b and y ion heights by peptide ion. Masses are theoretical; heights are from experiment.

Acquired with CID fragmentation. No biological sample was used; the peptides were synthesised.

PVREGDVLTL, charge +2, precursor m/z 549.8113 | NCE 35
pic 197.128 intensité 8 b2
pic 233.150 intensité 24 y2
pic 270.150 intensité 1 b5++
pic 327.664 intensité 5 b6++
pic 346.234 intensité 4 y3
pic 353.230 intensité 10 b3
pic 377.198 intensité 9 b7++
pic 433.740 intensité 22 b8++
pic 445.302 intensité 2 y4
pic 451.751 intensité 3 y8++
pic 482.272 intensité 4 b4
pic 484.264 intensité 100 b9++
pic 501.285 intensité 3 y9++
pic 539.294 intensité 4 b5
pic 560.329 intensité 1 y5
pic 617.350 intensité 3 y6
pic 654.321 intensité 18 b6
pic 746.393 intensité 2 y7
pic 753.389 intensité 28 b7
pic 866.473 intensité 72 b8
pic 902.494 intensité 3 y8
pic 967.521 intensité 5 b9

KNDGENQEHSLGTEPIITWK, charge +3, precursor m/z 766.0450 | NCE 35
pic 243.145 intensité 2 b2
pic 333.192 intensité 7 y2
pic 358.172 intensité 8 b3
pic 379.234 intensité 2 y6++
pic 393.672 intensité 1 b7++
pic 434.240 intensité 16 y3
pic 522.790 intensité 1 y9++
pic 526.723 intensité 22 b9++
pic 544.236 intensité 7 b5
pic 547.324 intensité 13 y4
pic 570.239 intensité 22 b10++
pic 579.332 intensité 2 y10++
pic 622.848 intensité 2 y11++
pic 626.781 intensité 16 b11++
pic 655.292 intensité 20 b12++
pic 658.279 intensité 3 b6
pic 660.408 intensité 3 y5
pic 691.377 intensité 15 y12++
pic 705.816 intensité 12 b13++
pic 757.461 intensité 34 y6
pic 770.337 intensité 5 b14++
pic 786.338 intensité 4 b7
pic 818.864 intensité 3 b15++
pic 819.928 intensité 3 y14++
pic 875.406 intensité 20 b16++
pic 876.949 intensité 11 y15++
pic 886.503 intensité 11 y7
pic 915.380 intensité 18 b8
pic 931.948 intensité 24 b17++
pic 941.471 intensité 3 y16++
pic 969.981 intensité 42 y17++
pic 982.471 intensité 21 b18++
pic 987.551 intensité 17 y8
pic 1027.495 intensité 28 y18++
pic 1044.572 intensité 63 y9
pic 1052.439 intensité 7 b9
pic 1075.511 intensité 43 b19++
pic 1084.516 intensité 100 y19++
pic 1139.471 intensité 4 b10
pic 1157.656 intensité 23 y10
pic 1244.688 intensité 22 y11
pic 1252.555 intensité 1 b11
pic 1381.747 intensité 2 y12
pic 1539.667 intensité 1 b14

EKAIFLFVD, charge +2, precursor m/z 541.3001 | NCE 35
pic 233.113 intensité 21 y2
pic 329.182 intensité 3 b3
pic 351.713 intensité 13 b6++
pic 380.182 intensité 89 y3
pic 425.247 intensité 16 b7++
pic 442.266 intensité 32 b4
pic 474.781 intensité 100 b8++
pic 476.779 intensité 13 y8++
pic 493.266 intensité 26 y4
pic 589.334 intensité 18 b5
pic 640.334 intensité 68 y5
pic 702.419 intensité 39 b6
pic 753.418 intensité 8 y6
pic 849.487 intensité 34 b7
pic 948.555 intensité 11 b8